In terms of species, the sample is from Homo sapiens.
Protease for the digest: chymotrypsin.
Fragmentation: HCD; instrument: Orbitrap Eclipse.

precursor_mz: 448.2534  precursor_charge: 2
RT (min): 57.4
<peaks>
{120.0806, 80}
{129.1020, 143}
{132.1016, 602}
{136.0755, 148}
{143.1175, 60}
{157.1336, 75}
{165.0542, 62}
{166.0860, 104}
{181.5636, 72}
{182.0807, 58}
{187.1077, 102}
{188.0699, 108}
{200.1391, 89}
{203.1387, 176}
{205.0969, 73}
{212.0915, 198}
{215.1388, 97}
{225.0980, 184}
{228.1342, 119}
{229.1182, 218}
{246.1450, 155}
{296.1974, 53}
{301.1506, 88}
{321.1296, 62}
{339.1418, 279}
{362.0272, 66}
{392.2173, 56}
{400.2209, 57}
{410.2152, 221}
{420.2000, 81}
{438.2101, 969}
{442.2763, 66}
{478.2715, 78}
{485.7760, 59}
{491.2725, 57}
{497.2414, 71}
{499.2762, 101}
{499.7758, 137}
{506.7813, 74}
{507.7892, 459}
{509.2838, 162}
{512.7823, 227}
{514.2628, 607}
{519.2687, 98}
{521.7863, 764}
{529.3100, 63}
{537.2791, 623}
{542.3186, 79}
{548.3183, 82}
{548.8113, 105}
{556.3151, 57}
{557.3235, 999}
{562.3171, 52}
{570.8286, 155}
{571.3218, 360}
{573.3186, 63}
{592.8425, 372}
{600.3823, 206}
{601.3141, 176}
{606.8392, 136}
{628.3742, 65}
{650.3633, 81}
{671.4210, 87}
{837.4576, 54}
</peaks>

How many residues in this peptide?
8 residues.

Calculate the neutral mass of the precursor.
Neutral mass = 2 × (m/z − 1.00728) = 894.492 Da.

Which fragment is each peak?
132.10 -> y1 +L, 246.15 -> y2 +N, 225.10 -> b2 +HS, 339.14 -> b3 +N, 438.21 -> b4 +V, 537.28 -> b5 +V, 650.36 -> b6 +I, 228.13 -> y2-H2O, 229.12 -> y2-NH3, 321.13 -> b3-H2O, 420.20 -> b4-H2O, 519.27 -> b5-H2O, 410.22 -> a4, 509.28 -> a5, 301.15 -> int(SNV), 400.22 -> int(SNVV)

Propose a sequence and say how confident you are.
HSNVVINL
Confidence in the match: almost certain, 99%
Other candidates: nothing close

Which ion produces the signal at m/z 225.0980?
The peak at m/z 225.0980 is the ion b2, which here means the first 2 residues (HS), charge 1+.